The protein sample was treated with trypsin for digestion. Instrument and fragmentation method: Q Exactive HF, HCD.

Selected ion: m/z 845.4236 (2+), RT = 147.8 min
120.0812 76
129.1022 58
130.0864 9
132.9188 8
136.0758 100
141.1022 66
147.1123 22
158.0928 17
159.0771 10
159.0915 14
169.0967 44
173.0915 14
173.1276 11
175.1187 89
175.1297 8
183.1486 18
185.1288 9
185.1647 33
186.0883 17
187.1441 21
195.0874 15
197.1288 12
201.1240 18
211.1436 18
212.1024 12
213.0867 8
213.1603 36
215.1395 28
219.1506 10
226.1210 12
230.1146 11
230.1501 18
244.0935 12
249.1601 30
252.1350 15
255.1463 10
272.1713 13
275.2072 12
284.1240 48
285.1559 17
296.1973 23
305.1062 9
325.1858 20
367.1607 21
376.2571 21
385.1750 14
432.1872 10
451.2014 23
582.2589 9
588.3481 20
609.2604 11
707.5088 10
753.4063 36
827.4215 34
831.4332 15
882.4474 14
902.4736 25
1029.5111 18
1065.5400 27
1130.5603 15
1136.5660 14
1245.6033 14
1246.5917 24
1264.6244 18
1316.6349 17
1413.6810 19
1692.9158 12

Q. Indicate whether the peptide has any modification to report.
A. Nope.

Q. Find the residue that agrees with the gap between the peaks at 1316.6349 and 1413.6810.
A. The gap comes to 97.0461. The residue that fits is proline (P), residue mass 97.0528.

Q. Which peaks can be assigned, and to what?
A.
175.12: y1+
753.41: y6+
882.45: y7+
1029.51: y8+
1130.56: y9+
1245.60: y10+
1316.63: y11+
1413.68: y12+
158.09: y1-NH3+
249.16: a2+
284.12: int(PAD)
385.18: int(PADT)
120.08: Imm-F
136.08: Imm-Y

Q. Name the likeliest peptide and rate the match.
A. IYPADTFEGQFVFR (very high, 99%)

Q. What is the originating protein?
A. PAS domain-containing protein (CHLRE_08g362050v5, A0A2K3DGK9), residues 2142 to 2155 (other genes whose proteins hold it: 1).

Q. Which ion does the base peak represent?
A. Identity of m/z 136.0758: Imm-Y - the immonium ion of tyrosine.

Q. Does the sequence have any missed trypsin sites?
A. No.

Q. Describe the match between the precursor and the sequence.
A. Theory gives m/z 845.4172; the error is then +7.6 ppm.